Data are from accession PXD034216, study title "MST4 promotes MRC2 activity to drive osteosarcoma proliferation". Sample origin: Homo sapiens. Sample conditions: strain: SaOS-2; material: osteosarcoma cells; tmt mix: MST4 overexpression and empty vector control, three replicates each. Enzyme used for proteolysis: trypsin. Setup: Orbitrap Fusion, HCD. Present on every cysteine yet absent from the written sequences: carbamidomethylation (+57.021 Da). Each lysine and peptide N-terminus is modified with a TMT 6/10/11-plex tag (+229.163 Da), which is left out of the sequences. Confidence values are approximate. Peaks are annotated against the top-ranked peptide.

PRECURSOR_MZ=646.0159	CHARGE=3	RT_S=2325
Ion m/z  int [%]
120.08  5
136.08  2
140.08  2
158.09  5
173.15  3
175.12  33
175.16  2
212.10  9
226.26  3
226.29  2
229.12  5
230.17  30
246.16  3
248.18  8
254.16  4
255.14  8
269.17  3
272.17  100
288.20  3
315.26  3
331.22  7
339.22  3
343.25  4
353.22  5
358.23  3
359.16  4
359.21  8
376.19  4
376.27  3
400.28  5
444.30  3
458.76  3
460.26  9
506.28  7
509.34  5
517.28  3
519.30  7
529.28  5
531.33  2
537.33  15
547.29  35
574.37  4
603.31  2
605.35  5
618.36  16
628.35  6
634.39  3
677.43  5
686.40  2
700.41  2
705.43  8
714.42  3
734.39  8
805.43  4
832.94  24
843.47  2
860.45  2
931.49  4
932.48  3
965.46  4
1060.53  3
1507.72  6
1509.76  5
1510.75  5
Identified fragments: {"y1+ +R": 175.12, "y2+ +P": 272.17, "b1+ +E": 359.21, "b2+ +F": 506.28, "b3+ +V": 605.35, "b4+ +E": 734.39, "b5+ +A": 805.43, "b6+ +C": 965.46, "b10++": 832.94, "y1-NH3+": 158.09, "y2-H2O+": 254.16, "y2-NH3+": 255.14, "b7-H2O+": 1060.53, "a1+": 331.22, "int(VE)": 229.12, "int(FVE)": 376.19, "int(LNKD)": 700.41, "imm F": 120.08, "whole tag": 230.17}
Potential peptides:
  EFVEACLNKDPR, almost certain
Modifications: only the fixed ones
Elemental formula: C79[13C]8H140N20[15N]2O25S
Monoisotopic mass: 1935.0290 Da
Matched intensity: 53%
Backbone bonds with an ion: 8 of 11
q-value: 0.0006
Precursor neutral mass: 1935.026 Da